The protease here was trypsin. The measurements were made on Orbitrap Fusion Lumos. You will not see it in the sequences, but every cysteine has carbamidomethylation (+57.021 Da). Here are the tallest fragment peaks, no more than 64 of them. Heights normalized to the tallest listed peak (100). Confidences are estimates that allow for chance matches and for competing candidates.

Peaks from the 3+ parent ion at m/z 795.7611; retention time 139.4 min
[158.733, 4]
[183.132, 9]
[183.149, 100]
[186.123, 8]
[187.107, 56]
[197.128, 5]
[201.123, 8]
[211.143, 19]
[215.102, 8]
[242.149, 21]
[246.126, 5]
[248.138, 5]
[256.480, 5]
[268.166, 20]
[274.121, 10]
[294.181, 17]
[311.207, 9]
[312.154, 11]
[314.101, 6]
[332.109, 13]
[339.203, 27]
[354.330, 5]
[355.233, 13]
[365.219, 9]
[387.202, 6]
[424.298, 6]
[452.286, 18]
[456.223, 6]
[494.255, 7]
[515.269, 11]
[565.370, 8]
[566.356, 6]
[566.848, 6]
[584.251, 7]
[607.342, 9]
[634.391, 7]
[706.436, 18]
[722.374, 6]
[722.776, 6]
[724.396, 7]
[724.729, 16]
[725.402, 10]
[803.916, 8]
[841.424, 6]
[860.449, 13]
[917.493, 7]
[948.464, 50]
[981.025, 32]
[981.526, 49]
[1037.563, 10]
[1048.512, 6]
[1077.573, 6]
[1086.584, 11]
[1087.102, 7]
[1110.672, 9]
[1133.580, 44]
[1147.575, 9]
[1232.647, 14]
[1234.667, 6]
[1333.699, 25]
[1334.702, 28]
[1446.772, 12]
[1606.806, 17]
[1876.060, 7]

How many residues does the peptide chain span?
It has 22 residues.

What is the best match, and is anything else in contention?
DVPIGAIICITVGKPEDIEAFK (prob. 99%)

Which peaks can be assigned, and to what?
294.181 y2, 365.219 y3, 494.255 y4, 607.342 y5, 722.374 y6, 948.464 y8, 1133.580 y10, 1232.647 y11, 1333.699 y12, 1446.772 y13, 1606.806 y14, 803.916 y14++, 860.449 y15++, 981.025 y18++, 1037.563 y19++, 724.396 y20+++, 215.102 b2, 312.154 b3, 1077.573 y20-NH3++, 1234.667 b12-H2O, 187.107 a2, 242.149 internal IGA, 268.166 internal PIG, 339.203 internal PIGA, 355.233 internal IGAI, 387.202 internal IIC, 452.286 internal PIGAI, 565.370 internal PIGAII, 584.251 internal PEDIE, 724.729 y20+++ 13C, 981.526 y18++ 13C, 1334.702 y12 13C